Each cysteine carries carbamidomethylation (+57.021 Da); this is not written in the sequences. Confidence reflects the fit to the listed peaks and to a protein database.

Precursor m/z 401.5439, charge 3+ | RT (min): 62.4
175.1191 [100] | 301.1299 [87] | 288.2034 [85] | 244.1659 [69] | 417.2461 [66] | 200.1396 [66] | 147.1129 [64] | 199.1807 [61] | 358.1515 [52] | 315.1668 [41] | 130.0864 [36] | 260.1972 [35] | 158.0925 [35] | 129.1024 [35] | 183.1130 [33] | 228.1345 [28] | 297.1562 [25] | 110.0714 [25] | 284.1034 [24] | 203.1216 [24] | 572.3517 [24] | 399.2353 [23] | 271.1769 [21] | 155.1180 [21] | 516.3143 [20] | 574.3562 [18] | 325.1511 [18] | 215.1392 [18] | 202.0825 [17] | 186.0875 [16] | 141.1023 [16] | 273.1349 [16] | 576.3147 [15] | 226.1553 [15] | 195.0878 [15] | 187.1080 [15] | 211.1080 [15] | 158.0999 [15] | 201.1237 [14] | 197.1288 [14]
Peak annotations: y1 +R = 175.1191, y2 +I = 288.2034, y3 +E = 417.2461, y4 +V = 516.3143, b2 +YH = 301.1299, b3 +G = 358.1515, y1-NH3 = 158.0925, y2-NH3 = 271.1769, y3-H2O = 399.2353, a2 = 273.1349, Imm-H = 110.0714
Candidate sequences:
  YHGLTDVEIR - high, 99%
Calculated mass: 1201.6091 Da; Error: +0.6 ppm; Share of listed intensity explained: 40%; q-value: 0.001; Source protein: Lysine--tRNA ligase (lysS, Q8RG52); Measured neutral mass: 1201.610 Da; Residues the ladder does not order: Y1-H2, L4-D6

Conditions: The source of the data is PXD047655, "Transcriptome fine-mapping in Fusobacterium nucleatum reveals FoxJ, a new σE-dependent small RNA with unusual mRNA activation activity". Organism of origin: Fusobacterium nucleatum subsp. nucleatum ATCC 23726. Conditions of this sample: strain: ATCC 23726; material: cells; genome: NZ_CP028109.1. Proteolysis: trypsin. Data were collected with HCD fragmentation on Orbitrap Fusion.